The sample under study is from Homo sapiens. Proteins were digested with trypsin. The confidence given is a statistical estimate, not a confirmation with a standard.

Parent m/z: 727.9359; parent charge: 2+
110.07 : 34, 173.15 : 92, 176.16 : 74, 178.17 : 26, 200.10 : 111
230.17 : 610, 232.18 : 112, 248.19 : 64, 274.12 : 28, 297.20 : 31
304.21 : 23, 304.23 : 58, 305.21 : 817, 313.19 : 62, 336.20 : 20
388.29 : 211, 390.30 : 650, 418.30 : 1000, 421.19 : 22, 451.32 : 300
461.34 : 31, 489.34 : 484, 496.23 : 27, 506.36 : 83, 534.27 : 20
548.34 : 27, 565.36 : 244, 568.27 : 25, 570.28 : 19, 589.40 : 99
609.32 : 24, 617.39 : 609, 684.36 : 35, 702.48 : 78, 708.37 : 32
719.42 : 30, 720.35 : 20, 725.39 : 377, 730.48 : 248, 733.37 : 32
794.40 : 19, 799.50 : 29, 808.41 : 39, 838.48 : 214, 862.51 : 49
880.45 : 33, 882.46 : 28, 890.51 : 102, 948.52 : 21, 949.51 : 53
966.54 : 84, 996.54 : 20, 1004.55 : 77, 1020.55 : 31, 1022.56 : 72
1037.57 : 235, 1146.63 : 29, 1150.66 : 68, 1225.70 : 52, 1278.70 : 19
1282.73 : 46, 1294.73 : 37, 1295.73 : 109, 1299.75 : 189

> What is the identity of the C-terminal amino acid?
K, that is, lysine.

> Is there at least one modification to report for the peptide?
The answer is yes: a TMTpro tag on the N-terminus, carbamidomethylation on C5 and a TMTpro tag on K7.

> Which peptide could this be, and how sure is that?
[TMTpro]-IAQLC[Carbamidomethyl]NK[TMTpro] (99%)

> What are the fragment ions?
200.10	int. AQ
274.12	int. LC[Carbamidomethyl]
305.21	whole tag
313.19	int. AQL
390.30	a1
418.30	b1
451.32	y1
461.34	a2
489.34	b2
548.34	y2-NH3
565.36	y2
589.40	a3
617.39	b3
702.48	a4
708.37	y3-NH3
719.42	parent-NH3++
725.39	y3
730.48	b4
838.48	y4
862.51	a5
890.51	b5
949.51	y5-NH3
966.54	y5
1004.55	b6
1020.55	y6-NH3
1037.57	y6

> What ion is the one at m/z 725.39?
The peak at m/z 725.39 is the ion y3, which here means the last 3 residues (CNK), charge 1+.

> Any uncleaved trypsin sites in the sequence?
No missed cleavages.

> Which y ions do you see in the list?
y1, y2, y3, y4, y5 and y6.